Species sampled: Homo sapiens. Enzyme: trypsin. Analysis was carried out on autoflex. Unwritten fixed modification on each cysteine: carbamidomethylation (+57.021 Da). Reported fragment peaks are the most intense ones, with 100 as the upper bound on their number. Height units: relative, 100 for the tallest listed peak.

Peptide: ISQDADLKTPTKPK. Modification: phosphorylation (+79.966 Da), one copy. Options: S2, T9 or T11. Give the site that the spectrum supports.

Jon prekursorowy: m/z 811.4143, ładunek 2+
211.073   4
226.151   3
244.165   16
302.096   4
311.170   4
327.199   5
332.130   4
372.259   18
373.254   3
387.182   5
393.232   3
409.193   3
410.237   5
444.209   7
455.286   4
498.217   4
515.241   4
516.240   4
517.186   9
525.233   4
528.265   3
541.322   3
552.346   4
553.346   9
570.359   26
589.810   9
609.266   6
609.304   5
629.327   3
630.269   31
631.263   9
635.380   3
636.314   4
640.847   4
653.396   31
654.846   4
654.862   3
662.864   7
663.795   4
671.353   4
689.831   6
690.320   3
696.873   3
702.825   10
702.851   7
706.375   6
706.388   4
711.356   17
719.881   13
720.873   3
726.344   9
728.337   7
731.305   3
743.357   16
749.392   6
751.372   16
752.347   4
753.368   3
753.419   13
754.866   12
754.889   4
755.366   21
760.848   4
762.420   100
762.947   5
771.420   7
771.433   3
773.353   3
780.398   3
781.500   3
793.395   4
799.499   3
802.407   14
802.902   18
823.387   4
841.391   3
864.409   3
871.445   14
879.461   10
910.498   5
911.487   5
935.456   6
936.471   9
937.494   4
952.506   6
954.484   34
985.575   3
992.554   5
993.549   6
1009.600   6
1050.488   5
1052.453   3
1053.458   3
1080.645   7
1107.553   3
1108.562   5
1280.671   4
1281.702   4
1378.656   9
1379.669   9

y5 at 570.359 and b9 at 1052.453 can be matched with the modification on T9, but not with it on T11. b6 at 630.269, y12²⁺ at 711.356 and b7 at 743.357 will fit T9 but will not fit S2. So it is T9: ISQDADLKT[+79.9663]PTKPK.

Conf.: 0.98
Identified fragments: 762.420 = precursor-H3PO4²⁺, 954.484 = b9-H3PO4, 653.396 = y6-H3PO4, 630.269 = b6, 570.359 = y5, 755.366 = y13²⁺ isotope, 802.902 = precursor-NH3²⁺, 372.259 = y3, 711.356 = y12²⁺, 743.357 = b7, 751.372 = y6, 244.165 = y2, 802.407 = precursor-H2O²⁺, 871.445 = b8, 754.866 = y13²⁺, 879.461 = y7, 1379.669 = b12 isotope, 589.810 = y10²⁺, 1378.656 = b12, 444.209 = b4, 1080.645 = y10-H3PO4, 702.851 = y12-NH3²⁺, 1009.600 = y9-H3PO4, 993.549 = y8 isotope, 689.831 = b12²⁺, 992.554 = y8, 327.199 = int. PTK, 311.170 = b3-H2O, 552.346 = y5-H2O, 498.217 = b5-NH3, 640.847 = b12-H3PO4²⁺, 1280.671 = b12-H3PO4, 302.096 = int. DAD, 515.241 = b5, 1053.458 = b9 isotope, 781.500 = y7-H3PO4, 1052.453 = b9